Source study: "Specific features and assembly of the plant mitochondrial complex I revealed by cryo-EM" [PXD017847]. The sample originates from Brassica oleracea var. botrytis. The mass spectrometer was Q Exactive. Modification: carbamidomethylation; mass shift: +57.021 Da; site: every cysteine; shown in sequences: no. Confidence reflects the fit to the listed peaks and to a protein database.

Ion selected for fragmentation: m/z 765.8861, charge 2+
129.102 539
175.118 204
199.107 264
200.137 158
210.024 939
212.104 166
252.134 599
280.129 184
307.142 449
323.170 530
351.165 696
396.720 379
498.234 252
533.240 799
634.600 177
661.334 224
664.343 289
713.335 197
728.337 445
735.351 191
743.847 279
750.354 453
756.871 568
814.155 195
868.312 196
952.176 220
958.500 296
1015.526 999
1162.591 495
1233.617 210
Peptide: EPAAFGPSLKPECK
Match probability: 0.99
Share of listed intensity explained: 52%
Backbone bonds with an ion: 7 of 13
Observed mass: 1529.758 Da
Order taken from the database: E1-A3, P7-L9, P11-E12, C13-K14
Labelled peaks:
- y2, 307.14
- y4, 533.24
- y5, 661.33
- y8, 958.50
- y9, 1015.53
- y10, 1162.59
- y11, 1233.62
- y1-H2O, 129.10
- b3-H2O, 280.13
- b4-H2O, 351.17
- b5-H2O, 498.23
- a2, 199.11
- precursor-H2O 2+, 756.87